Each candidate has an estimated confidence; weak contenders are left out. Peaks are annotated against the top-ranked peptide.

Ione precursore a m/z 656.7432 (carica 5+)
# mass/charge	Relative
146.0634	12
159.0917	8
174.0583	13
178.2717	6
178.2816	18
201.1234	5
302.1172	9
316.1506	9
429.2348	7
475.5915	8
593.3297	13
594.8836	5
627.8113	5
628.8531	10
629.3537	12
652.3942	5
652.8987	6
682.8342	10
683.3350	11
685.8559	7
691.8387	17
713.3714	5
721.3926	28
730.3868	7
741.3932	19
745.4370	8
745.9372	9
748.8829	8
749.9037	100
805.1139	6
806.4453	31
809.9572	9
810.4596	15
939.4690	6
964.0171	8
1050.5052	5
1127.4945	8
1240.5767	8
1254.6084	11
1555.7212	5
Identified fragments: 146.0634 -> a1 | 159.0917 -> W immonium | 174.0583 -> b1 | 201.1234 -> internal-LS | 302.1172 -> b2 | 316.1506 -> internal-LSD | 429.2348 -> internal-LLSD | 593.3297 -> y10^2 | 628.8531 -> y11^2 | 629.3537 -> y11^2 iso1 | 721.3926 -> y13^2 | 741.3932 -> y14-NH3^2 | 749.9037 -> y14^2 | 806.4453 -> y15^2 | 964.0171 -> y18^2 | 1127.4945 -> b9 | 1240.5767 -> b10 | 1555.7212 -> b13
Best match: [Acetyl]-MQSTSNHLWLLSDILGQGATANVFRGRHK
Match probability: 90%
Mass error: +2.0 ppm
Share of listed intensity explained: 62%
Bonds covered: 11 of 28
Measured neutral mass: 3278.680 Da
Order not fixed by the main ion series: S3-W9, S12-D13, Q17-G18, T20-K29

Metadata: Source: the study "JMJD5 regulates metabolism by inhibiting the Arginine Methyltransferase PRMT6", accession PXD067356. Species in the dataset: Homo sapiens and Mus musculus. Sample conditions: genotype: JMJD5 catalytically dead mutant. Protease: trypsin. Instrument: Orbitrap Fusion Lumos, HCD.